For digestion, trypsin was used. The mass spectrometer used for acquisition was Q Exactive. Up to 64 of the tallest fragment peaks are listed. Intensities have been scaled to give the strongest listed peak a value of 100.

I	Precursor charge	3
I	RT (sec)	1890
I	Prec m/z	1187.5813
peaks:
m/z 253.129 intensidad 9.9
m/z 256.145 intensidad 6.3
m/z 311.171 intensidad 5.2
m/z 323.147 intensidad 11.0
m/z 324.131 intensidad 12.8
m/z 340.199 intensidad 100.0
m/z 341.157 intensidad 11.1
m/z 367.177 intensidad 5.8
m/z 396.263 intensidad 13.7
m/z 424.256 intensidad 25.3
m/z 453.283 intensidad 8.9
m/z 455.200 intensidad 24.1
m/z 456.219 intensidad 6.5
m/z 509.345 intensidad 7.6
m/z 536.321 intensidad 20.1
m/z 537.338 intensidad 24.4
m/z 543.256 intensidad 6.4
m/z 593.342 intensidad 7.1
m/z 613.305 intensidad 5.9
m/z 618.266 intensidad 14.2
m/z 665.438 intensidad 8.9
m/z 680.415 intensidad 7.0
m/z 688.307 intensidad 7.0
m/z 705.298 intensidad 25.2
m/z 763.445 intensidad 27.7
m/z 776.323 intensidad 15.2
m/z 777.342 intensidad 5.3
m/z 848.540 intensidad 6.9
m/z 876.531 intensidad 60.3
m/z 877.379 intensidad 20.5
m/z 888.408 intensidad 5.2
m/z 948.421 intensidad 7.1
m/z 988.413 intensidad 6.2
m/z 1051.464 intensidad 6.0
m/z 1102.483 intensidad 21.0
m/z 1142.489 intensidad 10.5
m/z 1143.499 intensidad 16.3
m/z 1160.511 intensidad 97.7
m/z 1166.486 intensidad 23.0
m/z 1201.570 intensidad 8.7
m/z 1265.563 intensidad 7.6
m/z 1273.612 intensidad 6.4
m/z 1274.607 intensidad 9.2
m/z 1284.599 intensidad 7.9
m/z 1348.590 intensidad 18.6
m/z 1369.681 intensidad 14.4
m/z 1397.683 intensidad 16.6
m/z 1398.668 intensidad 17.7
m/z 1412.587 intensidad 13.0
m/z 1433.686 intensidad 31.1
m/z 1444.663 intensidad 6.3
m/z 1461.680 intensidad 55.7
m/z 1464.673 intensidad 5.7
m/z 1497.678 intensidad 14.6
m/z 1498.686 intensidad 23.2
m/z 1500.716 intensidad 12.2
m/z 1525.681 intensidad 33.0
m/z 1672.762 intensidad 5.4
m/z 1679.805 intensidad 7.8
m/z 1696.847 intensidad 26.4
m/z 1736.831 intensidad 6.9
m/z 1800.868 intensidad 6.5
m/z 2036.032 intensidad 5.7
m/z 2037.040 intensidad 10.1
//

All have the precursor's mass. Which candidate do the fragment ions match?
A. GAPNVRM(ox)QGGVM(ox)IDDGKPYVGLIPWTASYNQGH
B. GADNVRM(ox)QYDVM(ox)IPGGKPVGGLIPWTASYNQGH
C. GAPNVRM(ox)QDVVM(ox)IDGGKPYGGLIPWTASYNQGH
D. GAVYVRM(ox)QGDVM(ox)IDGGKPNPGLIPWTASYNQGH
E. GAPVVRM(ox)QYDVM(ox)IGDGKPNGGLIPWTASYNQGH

GADNVRM(ox)QYDVM(ox)IPGGKPVGGLIPWTASYNQGH, candidate B.

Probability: 0.99
What each peak is: 311.17: internal-PVGG, 323.15: y3-18, 324.13: y3-17, 340.20: internal-PGGK, 341.16: y3, 424.26: internal-PVGGL, 455.20: y4, 536.32: internal-PGGKPV, 537.34: internal-PVGGLI, 543.26: internal-PWTAS, 613.31: b6, 618.27: y5, 705.30: y6, 776.32: y7, 877.38: y8, 888.41: b8, 1051.46: b9, 1142.49: y10-18, 1143.50: y10-17, 1160.51: y10, 1166.49: b10, 1265.56: b11, 1273.61: y11, 1274.61: y11 M+1, 1348.59: b12-64, 1412.59: b12, 1461.68: b13-64, 1497.68: a13, 1498.69: a13 M+1, 1500.72: y14, 1525.68: b13, 1679.81: y16-17, 1696.85: y16, 1800.87: b17-64, 2036.03: y20, 2037.04: y20 M+1